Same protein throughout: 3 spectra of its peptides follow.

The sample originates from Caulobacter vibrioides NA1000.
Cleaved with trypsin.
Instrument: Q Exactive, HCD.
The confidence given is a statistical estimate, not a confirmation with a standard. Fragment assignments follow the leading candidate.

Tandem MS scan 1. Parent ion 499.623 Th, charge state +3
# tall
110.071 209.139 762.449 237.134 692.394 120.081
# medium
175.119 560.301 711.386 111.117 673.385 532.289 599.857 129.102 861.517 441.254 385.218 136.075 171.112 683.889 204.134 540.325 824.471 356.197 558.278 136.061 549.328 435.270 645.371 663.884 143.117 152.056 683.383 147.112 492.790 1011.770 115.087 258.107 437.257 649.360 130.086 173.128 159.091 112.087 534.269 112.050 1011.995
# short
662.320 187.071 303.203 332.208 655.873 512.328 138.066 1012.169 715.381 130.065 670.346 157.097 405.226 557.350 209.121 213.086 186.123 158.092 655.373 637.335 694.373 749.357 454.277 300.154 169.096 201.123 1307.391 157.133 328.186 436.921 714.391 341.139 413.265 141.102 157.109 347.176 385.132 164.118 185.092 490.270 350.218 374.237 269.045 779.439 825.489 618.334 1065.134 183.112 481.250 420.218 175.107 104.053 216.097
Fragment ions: 147.11 y1, 204.13 y2, 303.20 y3, 374.24 y4, 560.30 y6, 673.39 y7, 441.25 b5, 540.33 b6, 711.39 b8, 356.20 b8 2+, 824.47 b9, 129.10 y1-H2O, 130.09 y1-NH3, 186.12 y2-H2O, 655.37 y7-H2O, 637.34 b7-NH3, 512.33 a6, 112.09 immonium R-NH3
Suggested sequence: RGVGAVNGLLGEAVGK 99%

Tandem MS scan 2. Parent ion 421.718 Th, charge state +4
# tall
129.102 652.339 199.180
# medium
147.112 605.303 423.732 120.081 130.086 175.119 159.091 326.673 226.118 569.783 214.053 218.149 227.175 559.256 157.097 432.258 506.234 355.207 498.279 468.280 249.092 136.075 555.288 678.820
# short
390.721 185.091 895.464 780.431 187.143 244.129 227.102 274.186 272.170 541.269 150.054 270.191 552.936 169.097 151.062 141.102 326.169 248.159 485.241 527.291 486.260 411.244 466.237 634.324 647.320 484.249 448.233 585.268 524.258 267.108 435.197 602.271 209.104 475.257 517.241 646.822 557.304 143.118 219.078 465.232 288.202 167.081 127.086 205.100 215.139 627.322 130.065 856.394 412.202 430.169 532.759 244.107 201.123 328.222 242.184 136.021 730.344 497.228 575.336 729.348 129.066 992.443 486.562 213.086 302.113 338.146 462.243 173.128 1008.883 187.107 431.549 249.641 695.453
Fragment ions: 147.11 y1, 218.15 y2, 355.21 y3, 484.25 y4, 555.29 y5, 652.34 y6, 326.67 y6 2+, 780.43 y7, 390.72 y7 2+, 895.46 y8, 448.23 y8 2+, 541.27 y9 2+, 569.78 y10 2+, 605.30 y11 2+, 678.82 y12 2+, 729.35 y13 2+, 486.56 y13 3+, 524.26 y14 3+, 227.18 b2, 328.22 b3, 475.26 b4, 129.10 y1-H2O, 130.09 y1-NH3, 201.12 y2-NH3, 466.24 y4-H2O, 634.32 y6-H2O, 532.76 y9-NH3 2+, 646.82 y12-CH4SO 2+, 199.18 a2, 338.15 int. AEH, 430.17 int. AGWD, 435.20 int. PAEH, 506.23 int. PAEHA, 159.09 immonium W, 647.32 y12-CH4SO 2+ isotope
Suggested sequence: LLTM[+15.9949]AGWDKPAEHAK 99%

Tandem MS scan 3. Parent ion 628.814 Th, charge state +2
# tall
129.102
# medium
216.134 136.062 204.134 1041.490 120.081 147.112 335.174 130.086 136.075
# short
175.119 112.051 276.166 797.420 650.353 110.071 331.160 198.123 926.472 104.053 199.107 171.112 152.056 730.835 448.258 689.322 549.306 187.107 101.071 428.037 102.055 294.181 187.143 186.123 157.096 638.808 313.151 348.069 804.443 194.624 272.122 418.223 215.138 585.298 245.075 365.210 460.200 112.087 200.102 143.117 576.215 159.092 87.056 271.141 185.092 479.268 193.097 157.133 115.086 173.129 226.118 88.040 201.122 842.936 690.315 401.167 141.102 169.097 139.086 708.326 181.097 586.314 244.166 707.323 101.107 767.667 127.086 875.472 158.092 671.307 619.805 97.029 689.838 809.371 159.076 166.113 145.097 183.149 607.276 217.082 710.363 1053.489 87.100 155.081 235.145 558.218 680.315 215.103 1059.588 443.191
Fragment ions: 147.11 y1, 204.13 y2, 335.17 y3, 448.26 y4, 549.31 y5, 650.35 y6, 797.42 y7, 1041.49 y9, 585.30 y10 2+, 216.13 b2, 331.16 b3, 460.20 b4, 607.28 b5, 708.33 b6, 809.37 b7, 1053.49 b9, 129.10 y1-H2O, 130.09 y1-NH3, 186.12 y2-H2O, 187.11 y2-NH3, 198.12 b2-H2O, 199.11 b2-NH3, 313.15 b3-H2O, 619.81 precursor-H2O 2+, 88.04 immonium D, 101.11 immonium K, 102.06 immonium E, 104.05 immonium M, 120.08 immonium F
Suggested sequence: SKDEFTTLMGK 99%

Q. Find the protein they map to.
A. Zinc metalloprotease (CCNA_03619, A0A0H3CCN8).

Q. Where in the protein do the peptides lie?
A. SKDEFTTLMGK (168-178), LLTMAGWDKPAEHAK (238-252), RGVGAVNGLLGEAVGK (377-392).

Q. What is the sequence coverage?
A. Coverage: 42 of 706 residues, 6%.